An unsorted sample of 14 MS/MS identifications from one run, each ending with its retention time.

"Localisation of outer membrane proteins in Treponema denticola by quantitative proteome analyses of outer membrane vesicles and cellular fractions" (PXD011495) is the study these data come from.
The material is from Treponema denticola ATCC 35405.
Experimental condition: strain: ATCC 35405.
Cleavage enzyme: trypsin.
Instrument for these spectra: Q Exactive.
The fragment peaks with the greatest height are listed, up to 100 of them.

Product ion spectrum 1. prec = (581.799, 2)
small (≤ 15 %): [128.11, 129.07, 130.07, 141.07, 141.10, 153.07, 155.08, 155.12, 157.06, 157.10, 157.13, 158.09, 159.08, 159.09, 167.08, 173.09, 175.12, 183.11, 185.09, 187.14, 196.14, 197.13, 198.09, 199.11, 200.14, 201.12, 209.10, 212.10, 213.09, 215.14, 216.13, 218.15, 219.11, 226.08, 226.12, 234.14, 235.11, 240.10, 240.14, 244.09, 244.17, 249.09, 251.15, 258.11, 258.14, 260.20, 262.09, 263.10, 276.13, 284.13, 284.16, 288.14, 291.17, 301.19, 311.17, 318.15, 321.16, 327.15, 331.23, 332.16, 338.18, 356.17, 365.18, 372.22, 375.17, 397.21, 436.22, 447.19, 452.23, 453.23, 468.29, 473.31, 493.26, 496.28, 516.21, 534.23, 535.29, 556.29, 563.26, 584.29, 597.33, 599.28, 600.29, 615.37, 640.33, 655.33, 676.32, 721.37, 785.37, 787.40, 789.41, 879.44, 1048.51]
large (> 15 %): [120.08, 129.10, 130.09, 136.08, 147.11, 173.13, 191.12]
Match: M(ox)TAEVFHALK
Assignment confidence: near certain
Not ruled out: n/a
Fragment assignments:
* 147.11 = y1
* 260.20 = y2
* 331.23 = y3
* 468.29 = y4
* 615.37 = y5
* 249.09 = b2
* 129.10 = y1-H2O
* 130.09 = y1-NH3
* 185.09 = b2-CH4SO
* 356.17 = int. FHA
* 120.08 = F immonium
Elution time: 49.6 minutes

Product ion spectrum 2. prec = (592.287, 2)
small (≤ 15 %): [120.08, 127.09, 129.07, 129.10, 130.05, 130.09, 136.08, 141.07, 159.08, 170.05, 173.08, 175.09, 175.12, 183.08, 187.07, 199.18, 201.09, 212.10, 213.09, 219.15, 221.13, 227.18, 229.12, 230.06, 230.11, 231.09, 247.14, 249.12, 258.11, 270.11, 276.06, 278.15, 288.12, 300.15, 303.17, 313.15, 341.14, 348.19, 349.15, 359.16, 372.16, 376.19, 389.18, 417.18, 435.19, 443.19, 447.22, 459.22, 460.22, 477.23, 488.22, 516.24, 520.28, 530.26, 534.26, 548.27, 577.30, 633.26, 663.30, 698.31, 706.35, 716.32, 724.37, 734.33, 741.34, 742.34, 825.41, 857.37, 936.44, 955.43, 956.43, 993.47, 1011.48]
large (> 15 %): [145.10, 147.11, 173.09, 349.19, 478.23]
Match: TAGETFVEAMK
Assignment confidence: near certain
Not ruled out: n/a
Fragment assignments:
* 147.11 = y1
* 278.15 = y2
* 349.19 = y3
* 478.23 = y4
* 577.30 = y5
* 724.37 = y6
* 825.41 = y7
* 1011.48 = y9
* 173.09 = b2
* 230.11 = b3
* 359.16 = b4
* 129.10 = y1-H2O
* 130.09 = y1-NH3
* 460.22 = y4-H2O
* 936.44 = y8-H2O
* 993.47 = y9-H2O
* 212.10 = b3-H2O
* 341.14 = b4-H2O
* 145.10 = a2
* 129.07 = int. AG
* 159.08 = int. GE-CO
* 183.08 = int. EA-H2O
* 187.07 = int. GE
* 201.09 = int. EA
* 219.15 = int. FV-CO
* 221.13 = int. TF-CO
* 229.12 = int. VE
* 247.14 = int. FV
* 249.12 = int. TF
* 258.11 = int. AGE
* 270.11 = int. GET-H2O
* 288.12 = int. GET
* 300.15 = int. VEA
* 348.19 = int. TFV
* 376.19 = int. FVE
* 447.22 = int. FVEA
* 477.23 = int. ETFV
* 120.08 = F immonium
Elution time: 52.6 minutes

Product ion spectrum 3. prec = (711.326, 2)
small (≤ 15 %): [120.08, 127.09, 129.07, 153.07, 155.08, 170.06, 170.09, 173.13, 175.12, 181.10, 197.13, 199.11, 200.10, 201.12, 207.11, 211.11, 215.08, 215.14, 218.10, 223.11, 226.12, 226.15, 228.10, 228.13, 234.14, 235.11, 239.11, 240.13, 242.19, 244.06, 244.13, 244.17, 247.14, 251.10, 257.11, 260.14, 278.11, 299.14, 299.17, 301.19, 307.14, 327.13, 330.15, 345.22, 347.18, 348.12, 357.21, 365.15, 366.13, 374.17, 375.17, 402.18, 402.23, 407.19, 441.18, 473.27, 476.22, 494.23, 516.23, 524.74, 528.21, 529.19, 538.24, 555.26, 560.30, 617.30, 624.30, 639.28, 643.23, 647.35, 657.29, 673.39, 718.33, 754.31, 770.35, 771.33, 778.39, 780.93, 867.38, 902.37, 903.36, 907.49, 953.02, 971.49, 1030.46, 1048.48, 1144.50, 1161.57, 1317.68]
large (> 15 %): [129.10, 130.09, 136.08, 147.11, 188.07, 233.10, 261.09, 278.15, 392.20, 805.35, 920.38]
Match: MEIKDSYYNMK
Assignment confidence: near certain
Not ruled out: n/a
Fragment assignments:
* 147.11 = y1
* 278.15 = y2
* 392.20 = y3
* 555.26 = y4
* 718.33 = y5
* 805.35 = y6
* 920.38 = y7
* 1048.48 = y8
* 524.74 = y8++
* 1161.57 = y9
* 261.09 = b2
* 374.17 = b3
* 617.30 = b5
* 867.38 = b7
* 1030.46 = b8
* 1144.50 = b9
* 129.10 = y1-H2O
* 130.09 = y1-NH3
* 260.14 = y2-H2O
* 375.17 = y3-NH3
* 538.24 = y4-NH3
* 902.37 = y7-H2O
* 903.36 = y7-NH3
* 516.23 = y8-NH3++
* 233.10 = a2
* 223.11 = int. SY-CO
* 242.19 = int. IK
* 244.13 = int. KD
* 251.10 = int. SY
* 278.11 = int. YN
* 299.14 = int. YY-CO
* 327.13 = int. YY
* 348.12 = int. DSY-H2O
* 357.21 = int. IKD
* 366.13 = int. DSY
* 441.18 = int. YYN
* 494.23 = int. KDSY
* 528.21 = int. SYYN
* 529.19 = int. DSYY
* 136.08 = Y immonium
Elution time: 43.6 minutes

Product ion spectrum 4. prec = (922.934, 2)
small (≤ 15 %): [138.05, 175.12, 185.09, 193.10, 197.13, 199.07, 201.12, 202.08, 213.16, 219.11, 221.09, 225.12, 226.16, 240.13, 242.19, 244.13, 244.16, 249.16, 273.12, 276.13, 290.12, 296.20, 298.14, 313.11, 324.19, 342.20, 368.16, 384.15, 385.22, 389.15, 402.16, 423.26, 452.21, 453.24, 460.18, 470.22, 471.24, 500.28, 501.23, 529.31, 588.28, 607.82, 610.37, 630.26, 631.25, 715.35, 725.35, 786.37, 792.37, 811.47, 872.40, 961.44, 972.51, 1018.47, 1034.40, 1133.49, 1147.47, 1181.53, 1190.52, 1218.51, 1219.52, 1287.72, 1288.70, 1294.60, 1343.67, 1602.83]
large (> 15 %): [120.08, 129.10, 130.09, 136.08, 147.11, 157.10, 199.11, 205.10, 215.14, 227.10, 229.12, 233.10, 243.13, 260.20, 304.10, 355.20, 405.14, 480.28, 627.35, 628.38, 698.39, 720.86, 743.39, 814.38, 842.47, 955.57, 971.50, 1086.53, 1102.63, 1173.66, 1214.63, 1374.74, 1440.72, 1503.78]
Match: TMGDPEKDC(cam)LAFGYLK
Assignment confidence: near certain
Not ruled out: n/a
Fragment assignments:
* 147.11 = y1
* 260.20 = y2
* 423.26 = y3
* 480.28 = y4
* 627.35 = y5
* 698.39 = y6
* 811.47 = y7
* 971.50 = y8
* 1086.53 = y9
* 1214.63 = y10
* 607.82 = y10++
* 1343.67 = y11
* 1440.72 = y12
* 720.86 = y12++
* 872.40 = y15++
* 233.10 = b2
* 290.12 = b3
* 405.14 = b4
* 1034.40 = b9
* 1147.47 = b10
* 1218.51 = b11
* 129.10 = y1-H2O
* 130.09 = y1-NH3
* 242.19 = y2-H2O
* 205.10 = a2
* 1190.52 = a11
* 276.13 = int. AFG
* 304.10 = int. MGD
* 355.20 = int. PEK
* 368.16 = int. FGY
* 389.15 = int. DC(cam)L
* 460.18 = int. DC(cam)LA
* 470.22 = int. DPEK
* 630.26 = int. PEKDC(cam)
* 120.08 = F immonium
* 136.08 = Y immonium
Looks chimeric with: ELVESNAFIVDVREPK (2+), giving b2 243.13, y2 244.16, b3 342.20, y4 529.31, y5 628.38, y7 842.47, y9 1102.63, y10 1173.66, y12 1374.74, y13 1503.78
Elution time: 65.5 minutes

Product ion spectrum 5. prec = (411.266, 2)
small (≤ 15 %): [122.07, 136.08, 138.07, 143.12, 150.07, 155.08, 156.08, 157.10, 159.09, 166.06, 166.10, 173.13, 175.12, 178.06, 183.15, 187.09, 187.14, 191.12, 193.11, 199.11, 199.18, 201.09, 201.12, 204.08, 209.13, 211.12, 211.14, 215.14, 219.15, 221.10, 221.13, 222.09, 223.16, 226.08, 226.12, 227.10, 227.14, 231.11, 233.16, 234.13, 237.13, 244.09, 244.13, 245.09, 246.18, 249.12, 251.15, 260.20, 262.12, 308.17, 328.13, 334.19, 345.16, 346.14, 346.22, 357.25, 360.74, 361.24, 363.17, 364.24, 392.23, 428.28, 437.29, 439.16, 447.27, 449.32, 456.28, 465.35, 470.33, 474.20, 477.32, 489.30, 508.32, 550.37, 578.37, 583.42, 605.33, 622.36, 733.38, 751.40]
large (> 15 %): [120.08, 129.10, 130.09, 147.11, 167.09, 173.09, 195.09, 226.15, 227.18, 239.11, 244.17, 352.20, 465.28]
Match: THIIIPK
Assignment confidence: near certain
Not ruled out: n/a
Fragment assignments:
* 147.11 = y1
* 244.17 = y2
* 357.25 = y3
* 470.33 = y4
* 583.42 = y5
* 360.74 = y6++
* 239.11 = b2
* 352.20 = b3
* 465.28 = b4
* 578.37 = b5
* 129.10 = y1-H2O
* 130.09 = y1-NH3
* 226.15 = y2-H2O
* 227.14 = y2-NH3
* 221.10 = b2-H2O
* 334.19 = b3-H2O
* 447.27 = b4-H2O
* 211.12 = a2
* 437.29 = a4
* 550.37 = a5
* 183.15 = int. IP-CO
* 199.18 = int. II-CO
* 211.14 = int. IP
* 223.16 = int. HI-CO
* 227.18 = int. II
* 251.15 = int. HI
* 364.24 = int. HII
* 477.32 = int. HIII
Elution time: 35.5 minutes

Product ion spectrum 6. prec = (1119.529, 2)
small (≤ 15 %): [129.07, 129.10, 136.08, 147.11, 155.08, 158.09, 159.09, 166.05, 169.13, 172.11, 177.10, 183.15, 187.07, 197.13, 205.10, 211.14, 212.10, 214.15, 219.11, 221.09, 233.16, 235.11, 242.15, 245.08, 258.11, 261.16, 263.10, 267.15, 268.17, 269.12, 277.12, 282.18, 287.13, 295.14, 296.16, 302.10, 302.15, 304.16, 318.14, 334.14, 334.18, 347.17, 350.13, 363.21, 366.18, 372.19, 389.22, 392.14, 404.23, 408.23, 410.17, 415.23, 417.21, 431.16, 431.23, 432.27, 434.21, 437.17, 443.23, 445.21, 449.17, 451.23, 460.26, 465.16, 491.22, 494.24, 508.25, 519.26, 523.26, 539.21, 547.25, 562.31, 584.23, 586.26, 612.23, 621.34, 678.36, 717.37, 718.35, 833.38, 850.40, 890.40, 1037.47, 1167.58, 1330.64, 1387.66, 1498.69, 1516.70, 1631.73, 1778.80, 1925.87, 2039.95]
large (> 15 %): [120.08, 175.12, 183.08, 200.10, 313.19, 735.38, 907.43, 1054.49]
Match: AQIFFDEGYIFGDGGIGFER
Assignment confidence: near certain
Not ruled out: n/a
Fragment assignments:
* 175.12 = y1
* 304.16 = y2
* 451.23 = y3
* 508.25 = y4
* 621.34 = y5
* 678.36 = y6
* 735.38 = y7
* 850.40 = y8
* 907.43 = y9
* 1054.49 = y10
* 1167.58 = y11
* 1330.64 = y12
* 1387.66 = y13
* 1516.70 = y14
* 1631.73 = y15
* 1778.80 = y16
* 1925.87 = y17
* 200.10 = b2
* 313.19 = b3
* 460.26 = b4
* 158.09 = y1-NH3
* 287.13 = y2-NH3
* 491.22 = y4-NH3
* 717.37 = y7-H2O
* 718.35 = y7-NH3
* 1037.47 = y10-NH3
* 1498.69 = y14-H2O
* 183.08 = b2-NH3
* 296.16 = b3-NH3
* 443.23 = b4-NH3
* 833.38 = b7-H2O
* 890.40 = b8-H2O
* 172.11 = a2
* 177.10 = int. FG-CO
* 187.07 = int. EG
* 205.10 = int. FG
* 214.15 = int. QI-CO
* 221.09 = int. GY
* 233.16 = int. IF-CO
* 235.11 = int. FD-CO
* 242.15 = int. QI
* 245.08 = int. DE
* 261.16 = int. IF
* 263.10 = int. FD
* 267.15 = int. FF-CO
* 277.12 = int. FE
* 295.14 = int. FF
* 302.10 = int. DEG
* 334.14 = int. GFE
* 334.18 = int. GYI
* 350.13 = int. EGY
* 389.22 = int. QIF
* 392.14 = int. FDE
* 408.23 = int. IFF
* 410.17 = int. FFD
* 449.17 = int. FDEG
* 465.16 = int. DEGY
* 523.26 = int. IFFD
* 539.21 = int. FFDE
* 120.08 = F immonium
* 136.08 = Y immonium
Elution time: 79.7 minutes

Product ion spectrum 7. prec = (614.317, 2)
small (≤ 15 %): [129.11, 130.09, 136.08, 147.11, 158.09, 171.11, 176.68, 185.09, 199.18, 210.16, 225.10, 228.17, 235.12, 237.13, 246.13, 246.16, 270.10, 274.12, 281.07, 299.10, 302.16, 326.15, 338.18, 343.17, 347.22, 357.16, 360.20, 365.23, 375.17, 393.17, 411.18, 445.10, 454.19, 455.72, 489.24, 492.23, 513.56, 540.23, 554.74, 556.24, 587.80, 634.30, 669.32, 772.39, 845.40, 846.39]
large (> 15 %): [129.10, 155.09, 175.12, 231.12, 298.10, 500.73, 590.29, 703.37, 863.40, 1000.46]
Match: VKHC(cam)ITENAR
Assignment confidence: near certain
Not ruled out: n/a
Fragment assignments:
* 175.12 = y1
* 246.16 = y2
* 360.20 = y3
* 489.24 = y4
* 590.29 = y5
* 703.37 = y6
* 863.40 = y7
* 1000.46 = y8
* 500.73 = y8++
* 228.17 = b2
* 365.23 = b3
* 158.09 = y1-NH3
* 343.17 = y3-NH3
* 845.40 = y7-H2O
* 846.39 = y7-NH3
* 210.16 = b2-H2O
* 347.22 = b3-H2O
* 246.13 = int. C(cam)I-CO
* 270.10 = int. HC(cam)-CO
* 274.12 = int. C(cam)I
* 298.10 = int. HC(cam)
* 375.17 = int. C(cam)IT
* 411.18 = int. HC(cam)I
* 129.11 = R immonium
Elution time: 20.4 minutes

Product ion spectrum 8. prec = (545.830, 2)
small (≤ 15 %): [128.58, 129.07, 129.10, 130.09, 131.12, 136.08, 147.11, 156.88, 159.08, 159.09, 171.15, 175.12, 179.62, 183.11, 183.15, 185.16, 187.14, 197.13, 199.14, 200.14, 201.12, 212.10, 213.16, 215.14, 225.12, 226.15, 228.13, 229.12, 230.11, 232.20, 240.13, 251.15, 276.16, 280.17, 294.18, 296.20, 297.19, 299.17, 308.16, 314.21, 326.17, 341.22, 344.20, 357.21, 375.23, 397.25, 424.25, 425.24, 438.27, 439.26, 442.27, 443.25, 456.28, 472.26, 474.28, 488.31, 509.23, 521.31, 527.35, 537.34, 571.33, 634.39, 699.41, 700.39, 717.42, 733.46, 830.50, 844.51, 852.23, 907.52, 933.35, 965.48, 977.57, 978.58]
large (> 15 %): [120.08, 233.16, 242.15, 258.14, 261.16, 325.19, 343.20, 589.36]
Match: LFIQTLVEK
Assignment confidence: near certain
Not ruled out: n/a
Fragment assignments:
* 147.11 = y1
* 276.16 = y2
* 375.23 = y3
* 488.31 = y4
* 589.36 = y5
* 717.42 = y6
* 830.50 = y7
* 977.57 = y8
* 261.16 = b2
* 129.10 = y1-H2O
* 130.09 = y1-NH3
* 258.14 = y2-H2O
* 357.21 = y3-H2O
* 700.39 = y6-NH3
* 699.41 = b6-NH3
* 233.16 = a2
* 185.16 = int. LV-CO
* 187.14 = int. TL-CO
* 197.13 = int. TL-H2O
* 201.12 = int. VE-CO
* 212.10 = int. QT-H2O
* 213.16 = int. LV
* 215.14 = int. TL
* 229.12 = int. VE
* 230.11 = int. QT
* 242.15 = int. IQ
* 296.20 = int. TLV-H2O
* 314.21 = int. TLV
* 325.19 = int. IQT-H2O
* 343.20 = int. IQT
* 442.27 = int. QTLV
* 443.25 = int. TLVE
* 456.28 = int. IQTL
* 120.08 = F immonium
Elution time: 70.7 minutes

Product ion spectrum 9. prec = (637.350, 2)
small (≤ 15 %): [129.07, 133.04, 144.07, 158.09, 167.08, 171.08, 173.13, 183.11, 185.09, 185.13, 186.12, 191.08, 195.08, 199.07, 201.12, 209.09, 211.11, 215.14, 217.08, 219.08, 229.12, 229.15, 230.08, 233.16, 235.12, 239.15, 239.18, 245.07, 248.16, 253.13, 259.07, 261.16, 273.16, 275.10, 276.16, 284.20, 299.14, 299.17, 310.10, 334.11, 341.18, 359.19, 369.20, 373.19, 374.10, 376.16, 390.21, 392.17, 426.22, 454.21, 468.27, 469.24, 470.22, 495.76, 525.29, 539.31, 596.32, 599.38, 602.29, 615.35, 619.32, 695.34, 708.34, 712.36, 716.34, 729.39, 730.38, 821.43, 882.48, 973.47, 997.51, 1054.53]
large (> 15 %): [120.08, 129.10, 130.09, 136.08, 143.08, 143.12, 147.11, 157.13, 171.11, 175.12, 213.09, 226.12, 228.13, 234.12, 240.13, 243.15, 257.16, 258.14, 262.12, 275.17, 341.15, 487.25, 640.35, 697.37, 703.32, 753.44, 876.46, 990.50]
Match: VAINFNKPDQK
Assignment confidence: near certain
Not ruled out: n/a
Fragment assignments:
* 147.11 = y1
* 275.17 = y2
* 487.25 = y4
* 615.35 = y5
* 729.39 = y6
* 876.46 = y7
* 990.50 = y8
* 495.76 = y8++
* 171.11 = b2
* 284.20 = b3
* 129.10 = y1-H2O
* 130.09 = y1-NH3
* 257.16 = y2-H2O
* 258.14 = y2-NH3
* 469.24 = y4-H2O
* 470.22 = y4-NH3
* 299.17 = y5-H2O++
* 712.36 = y6-NH3
* 973.47 = y8-NH3
* 143.12 = a2
* 341.15 = int. PDQ
* 341.18 = int. KPD
* 376.16 = int. NFN
* 120.08 = F immonium
Elution time: 36.4 minutes

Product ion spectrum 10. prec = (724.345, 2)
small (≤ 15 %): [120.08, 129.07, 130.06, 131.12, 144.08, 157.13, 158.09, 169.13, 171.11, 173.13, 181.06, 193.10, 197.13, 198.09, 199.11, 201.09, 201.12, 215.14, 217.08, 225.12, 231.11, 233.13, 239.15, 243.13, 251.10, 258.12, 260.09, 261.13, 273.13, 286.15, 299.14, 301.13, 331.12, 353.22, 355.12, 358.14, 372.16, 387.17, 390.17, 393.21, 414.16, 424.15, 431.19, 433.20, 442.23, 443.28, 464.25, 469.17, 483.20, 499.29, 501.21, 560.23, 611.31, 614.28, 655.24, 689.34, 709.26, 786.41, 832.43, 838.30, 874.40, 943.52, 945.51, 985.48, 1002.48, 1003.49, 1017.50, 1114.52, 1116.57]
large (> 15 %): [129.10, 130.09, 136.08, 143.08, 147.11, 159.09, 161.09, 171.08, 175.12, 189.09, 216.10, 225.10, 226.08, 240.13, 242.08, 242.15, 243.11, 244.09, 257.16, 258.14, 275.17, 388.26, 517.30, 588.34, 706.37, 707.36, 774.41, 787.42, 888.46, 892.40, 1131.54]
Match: TSQNENWAELQK
Assignment confidence: near certain
Not ruled out: n/a
Fragment assignments:
* 147.11 = y1
* 275.17 = y2
* 388.26 = y3
* 517.30 = y4
* 588.34 = y5
* 774.41 = y6
* 888.46 = y7
* 1017.50 = y8
* 1131.54 = y9
* 189.09 = b2
* 431.19 = b4
* 560.23 = b5
* 129.10 = y1-H2O
* 130.09 = y1-NH3
* 257.16 = y2-H2O
* 258.14 = y2-NH3
* 499.29 = y4-H2O
* 1114.52 = y9-NH3
* 171.08 = b2-H2O
* 299.14 = b3-H2O
* 414.16 = b4-NH3
* 161.09 = a2
* 358.14 = int. NEN
* 387.17 = int. WAE
* 442.23 = int. AELQ
* 501.21 = int. ENWA
* 159.09 = W immonium
Elution time: 41.9 minutes

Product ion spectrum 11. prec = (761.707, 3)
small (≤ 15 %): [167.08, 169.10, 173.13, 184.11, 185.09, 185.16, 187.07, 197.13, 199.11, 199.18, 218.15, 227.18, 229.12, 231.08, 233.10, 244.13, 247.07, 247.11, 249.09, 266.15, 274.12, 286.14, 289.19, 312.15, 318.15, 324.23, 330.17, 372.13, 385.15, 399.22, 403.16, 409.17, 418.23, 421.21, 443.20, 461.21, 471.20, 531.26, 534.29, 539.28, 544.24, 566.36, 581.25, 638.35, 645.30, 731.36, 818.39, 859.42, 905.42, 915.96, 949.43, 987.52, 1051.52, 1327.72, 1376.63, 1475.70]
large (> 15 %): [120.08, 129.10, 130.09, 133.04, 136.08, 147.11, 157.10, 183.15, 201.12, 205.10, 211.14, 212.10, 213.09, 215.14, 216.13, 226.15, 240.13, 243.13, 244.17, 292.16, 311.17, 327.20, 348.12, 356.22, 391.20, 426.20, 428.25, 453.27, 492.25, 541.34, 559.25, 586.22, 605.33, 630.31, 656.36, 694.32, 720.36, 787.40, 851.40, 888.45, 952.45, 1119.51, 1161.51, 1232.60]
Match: YKELC(cam)PNVDLVTMDITM(ox)PK
Assignment confidence: near certain
Not ruled out: n/a
Fragment assignments:
* 147.11 = y1
* 244.17 = y2
* 391.20 = y3
* 492.25 = y4
* 605.33 = y5
* 720.36 = y6
* 851.40 = y7
* 952.45 = y8
* 1051.52 = y9
* 292.16 = b2
* 421.21 = b3
* 534.29 = b4
* 694.32 = b5
* 905.42 = b7
* 1119.51 = b9
* 1232.60 = b10
* 129.10 = y1-H2O
* 130.09 = y1-NH3
* 226.15 = y2-H2O
* 327.20 = y3-CH4SO
* 428.25 = y4-CH4SO
* 541.34 = y5-CH4SO
* 656.36 = y6-CH4SO
* 787.40 = y7-CH4SO
* 888.45 = y8-CH4SO
* 987.52 = y9-CH4SO
* 1475.70 = y13-NH3
* 311.17 = int. PNV
* 312.15 = int. DIT-H2O
* 330.17 = int. DIT
* 348.12 = int. TMD
* 426.20 = int. PNVD
* 461.21 = int. TMDI
* 471.20 = int. C(cam)PNV
* 531.26 = int. KELC(cam)
* 539.28 = int. PNVDL
* 638.35 = int. PNVDLV
* 133.04 = C(cam) immonium
* 136.08 = Y immonium
Elution time: 74.1 minutes

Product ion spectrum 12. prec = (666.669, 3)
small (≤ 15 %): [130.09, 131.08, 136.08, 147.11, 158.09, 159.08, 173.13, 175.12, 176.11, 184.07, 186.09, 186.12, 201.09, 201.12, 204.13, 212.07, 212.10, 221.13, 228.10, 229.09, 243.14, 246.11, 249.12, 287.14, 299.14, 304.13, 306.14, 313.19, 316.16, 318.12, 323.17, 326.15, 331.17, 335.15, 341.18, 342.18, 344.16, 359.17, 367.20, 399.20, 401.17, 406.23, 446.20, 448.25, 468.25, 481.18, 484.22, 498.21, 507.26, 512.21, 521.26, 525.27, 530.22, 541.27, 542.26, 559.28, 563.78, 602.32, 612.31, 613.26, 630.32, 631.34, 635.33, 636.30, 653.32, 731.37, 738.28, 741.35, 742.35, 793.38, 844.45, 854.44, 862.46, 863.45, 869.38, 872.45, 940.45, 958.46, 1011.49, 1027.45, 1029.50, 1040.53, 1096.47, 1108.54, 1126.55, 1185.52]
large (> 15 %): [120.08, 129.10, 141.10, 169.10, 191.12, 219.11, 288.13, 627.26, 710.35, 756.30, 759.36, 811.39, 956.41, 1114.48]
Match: KTGSGQAELPAFTGQGTYGK
Assignment confidence: near certain
Not ruled out: n/a
Fragment assignments:
* 147.11 = y1
* 204.13 = y2
* 367.20 = y3
* 468.25 = y4
* 525.27 = y5
* 653.32 = y6
* 710.35 = y7
* 811.39 = y8
* 958.46 = y9
* 1029.50 = y10
* 1126.55 = y11
* 563.78 = y11++
* 559.28 = b6
* 630.32 = b7
* 759.36 = b8
* 872.45 = b9
* 1040.53 = b11
* 129.10 = y1-H2O
* 130.09 = y1-NH3
* 186.12 = y2-H2O
* 507.26 = y5-H2O
* 636.30 = y6-NH3
* 793.38 = y8-H2O
* 940.45 = y9-H2O
* 1011.49 = y10-H2O
* 1108.54 = y11-H2O
* 541.27 = b6-H2O
* 542.26 = b6-NH3
* 612.31 = b7-H2O
* 741.35 = b8-H2O
* 854.44 = b9-H2O
* 602.32 = a7
* 731.37 = a8
* 844.45 = a9
* 131.08 = int. TG-CO
* 141.10 = int. PA-CO
* 158.09 = int. GQ-CO
* 159.08 = int. TG
* 169.10 = int. PA
* 186.09 = int. GQ
* 201.09 = int. AE
* 221.13 = int. FT-CO
* 228.10 = int. TGS-H2O
* 243.14 = int. EL
* 246.11 = int. TGS
* 249.12 = int. FT
* 287.14 = int. TGQ
* 316.16 = int. PAF
* 344.16 = int. SGQA
* 120.08 = F immonium
* 136.08 = Y immonium
Looks chimeric with: FASASIEEYC(cam)R (2+), giving y1 175.12, b2 219.11, b3 306.14, y2 335.15, y3 498.21, y4 627.26, y5 756.30, y6 869.38, y7 956.41, y8 1027.45, y9 1114.48, y10 1185.52
Elution time: 47.6 minutes

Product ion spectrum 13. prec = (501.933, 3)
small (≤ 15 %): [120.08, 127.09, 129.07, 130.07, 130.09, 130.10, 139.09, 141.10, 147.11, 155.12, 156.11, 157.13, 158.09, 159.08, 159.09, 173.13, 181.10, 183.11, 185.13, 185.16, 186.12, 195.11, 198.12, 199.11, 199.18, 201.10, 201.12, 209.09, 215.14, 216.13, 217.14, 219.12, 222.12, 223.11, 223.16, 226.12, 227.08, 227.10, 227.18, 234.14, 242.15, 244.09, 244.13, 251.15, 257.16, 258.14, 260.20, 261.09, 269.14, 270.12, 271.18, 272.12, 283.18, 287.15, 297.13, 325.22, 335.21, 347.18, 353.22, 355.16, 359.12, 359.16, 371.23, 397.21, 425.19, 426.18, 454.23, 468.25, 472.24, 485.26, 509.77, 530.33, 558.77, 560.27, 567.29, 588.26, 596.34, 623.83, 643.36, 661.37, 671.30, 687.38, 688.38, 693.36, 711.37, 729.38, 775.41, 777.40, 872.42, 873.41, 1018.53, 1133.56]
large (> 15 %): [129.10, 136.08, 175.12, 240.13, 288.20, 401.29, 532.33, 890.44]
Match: EKLDKDNEMILR
Assignment confidence: near certain
Not ruled out: n/a
Fragment assignments:
* 175.12 = y1
* 288.20 = y2
* 401.29 = y3
* 532.33 = y4
* 661.37 = y5
* 775.41 = y6
* 890.44 = y7
* 1018.53 = y8
* 509.77 = y8++
* 1133.56 = y9
* 567.29 = y9++
* 623.83 = y10++
* 258.14 = b2
* 371.23 = b3
* 729.38 = b6
* 158.09 = y1-NH3
* 271.18 = y2-NH3
* 643.36 = y5-H2O
* 872.42 = y7-H2O
* 873.41 = y7-NH3
* 558.77 = y9-NH3++
* 240.13 = b2-H2O
* 353.22 = b3-H2O
* 468.25 = b4-H2O
* 596.34 = b5-H2O
* 711.37 = b6-H2O
* 199.18 = int. IL-CO
* 216.13 = int. DK-CO
* 227.18 = int. IL
* 244.09 = int. NE
* 244.13 = int. DK
* 261.09 = int. EM
* 359.12 = int. DNE
* 359.16 = int. DKD
* 472.24 = int. LDKD
Elution time: 37.6 minutes

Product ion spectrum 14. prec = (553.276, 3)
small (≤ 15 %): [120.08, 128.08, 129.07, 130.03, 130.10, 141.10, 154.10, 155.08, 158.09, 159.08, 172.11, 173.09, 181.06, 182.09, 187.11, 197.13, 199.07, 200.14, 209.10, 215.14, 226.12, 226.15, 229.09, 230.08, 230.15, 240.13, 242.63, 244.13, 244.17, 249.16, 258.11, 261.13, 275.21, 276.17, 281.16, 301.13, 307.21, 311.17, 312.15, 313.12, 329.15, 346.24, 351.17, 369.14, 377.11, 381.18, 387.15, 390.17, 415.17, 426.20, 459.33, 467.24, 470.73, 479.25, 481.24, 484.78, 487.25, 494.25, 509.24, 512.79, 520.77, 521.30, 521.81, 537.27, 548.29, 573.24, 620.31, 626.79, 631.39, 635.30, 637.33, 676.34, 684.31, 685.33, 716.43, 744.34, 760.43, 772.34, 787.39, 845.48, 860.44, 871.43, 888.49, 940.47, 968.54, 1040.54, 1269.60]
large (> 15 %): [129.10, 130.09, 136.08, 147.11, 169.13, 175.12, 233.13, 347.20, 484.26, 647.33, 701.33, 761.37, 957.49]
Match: KPVDNM(ox)PVNYHATR
Assignment confidence: near certain
Not ruled out: n/a
Fragment assignments:
* 175.12 = y1
* 276.17 = y2
* 347.20 = y3
* 484.26 = y4
* 242.63 = y4++
* 647.33 = y5
* 761.37 = y6
* 860.44 = y7
* 957.49 = y8
* 479.25 = y8++
* 226.15 = b2
* 701.33 = b6
* 351.17 = b6++
* 158.09 = y1-NH3
* 467.24 = y4-NH3
* 744.34 = y6-NH3
* 470.73 = y8-NH3++
* 1269.60 = y11-CH4SO
* 307.21 = b3-H2O
* 537.27 = b5-NH3
* 637.33 = b6-CH4SO
* 311.17 = int. PVN
* 312.15 = int. PVD
* 329.15 = int. VDN
* 377.11 = int. DNM(ox)
* 415.17 = int. NYH
* 426.20 = int. PVDN
* 573.24 = int. PVDNM(ox)
* 136.08 = Y immonium
Elution time: 25.1 minutes